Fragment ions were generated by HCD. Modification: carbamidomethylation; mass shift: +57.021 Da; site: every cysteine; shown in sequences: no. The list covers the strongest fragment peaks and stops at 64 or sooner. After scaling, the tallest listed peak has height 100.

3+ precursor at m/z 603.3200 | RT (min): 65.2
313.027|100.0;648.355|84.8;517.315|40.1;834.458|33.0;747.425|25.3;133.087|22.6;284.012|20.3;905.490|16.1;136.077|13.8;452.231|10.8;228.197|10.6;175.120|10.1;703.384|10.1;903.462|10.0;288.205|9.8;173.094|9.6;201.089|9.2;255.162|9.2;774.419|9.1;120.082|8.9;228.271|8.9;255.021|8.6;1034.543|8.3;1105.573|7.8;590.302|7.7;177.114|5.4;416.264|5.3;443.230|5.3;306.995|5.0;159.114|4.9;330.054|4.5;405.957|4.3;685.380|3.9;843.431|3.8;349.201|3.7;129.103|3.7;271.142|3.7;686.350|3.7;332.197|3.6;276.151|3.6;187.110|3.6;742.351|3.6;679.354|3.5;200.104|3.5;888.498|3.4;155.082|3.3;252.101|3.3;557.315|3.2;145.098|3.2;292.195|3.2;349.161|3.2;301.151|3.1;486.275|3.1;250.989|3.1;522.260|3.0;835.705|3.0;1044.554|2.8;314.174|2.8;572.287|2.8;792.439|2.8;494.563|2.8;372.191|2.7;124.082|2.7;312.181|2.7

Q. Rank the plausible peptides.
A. ATAQAFLAEASVMTQLR
Confidence: confident, 99%
Runners-up: nothing close

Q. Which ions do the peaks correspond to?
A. 175.120 -> y1, 288.205 -> y2, 416.264 -> y3, 517.315 -> y4, 648.355 -> y5, 747.425 -> y6, 834.458 -> y7, 905.490 -> y8, 1034.543 -> y9, 1105.573 -> y10, 173.094 -> b2, 372.191 -> b4, 443.230 -> b5, 590.302 -> b6, 703.384 -> b7, 774.419 -> b8, 903.462 -> b9, 155.082 -> b2-18, 572.287 -> b6-18, 685.380 -> b7-18, 686.350 -> b7-17, 145.098 -> a2, 159.114 -> int. SV-28, 187.110 -> int. SV, 200.104 -> int. AQ, 201.089 -> int. AE, 271.142 -> int. AQA, 301.151 -> int. TAQ, 314.174 -> int. LAE, 332.197 -> int. AFL, 120.082 -> Imm-F

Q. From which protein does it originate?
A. Tyrosine-protein kinase CSK (CSK, P41240), residues 228 to 244.

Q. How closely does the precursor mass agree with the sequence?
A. With a calculated m/z of 603.3172, the error comes to +4.6 ppm.